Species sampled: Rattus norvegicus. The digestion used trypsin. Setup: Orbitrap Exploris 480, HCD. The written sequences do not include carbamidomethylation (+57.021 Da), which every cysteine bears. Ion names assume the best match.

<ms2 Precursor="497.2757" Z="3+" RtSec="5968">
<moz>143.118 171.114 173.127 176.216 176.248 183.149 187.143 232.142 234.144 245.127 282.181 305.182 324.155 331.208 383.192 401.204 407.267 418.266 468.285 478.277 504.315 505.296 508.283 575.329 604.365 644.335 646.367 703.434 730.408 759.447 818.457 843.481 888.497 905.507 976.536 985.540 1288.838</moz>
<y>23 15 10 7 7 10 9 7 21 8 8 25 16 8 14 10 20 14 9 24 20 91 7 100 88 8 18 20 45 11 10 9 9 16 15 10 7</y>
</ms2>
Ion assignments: y2 +SK 234.144, y3 +A 305.182, y4 +L 418.266, y5 +S 505.296, y6 +V 604.365, y7 +V 703.434, y8 +D 818.457, y9 +S 905.507, y10 +A 976.536, b2 +GL 171.114, b4 +ET 401.204, b4-H2O 383.192, a2 143.118
Best candidate: GLETIASDVVSLASK
Estimated probability: 99%
Modified residues: none
Error: +1.2 ppm
Matched intensity: 48%
Bond coverage: 11 of 14
Protein match: Dihydrolipoyllysine-residue acetyltransferase component of pyruvate dehydrogenase complex, mitochondrial (Dlat, P08461)
Location: 518-532
Taxon: Rattus norvegicus
Precursor neutral mass: 1488.805 Da
Order not shown by the fragments: G1-L2, E3-T4, S14-K15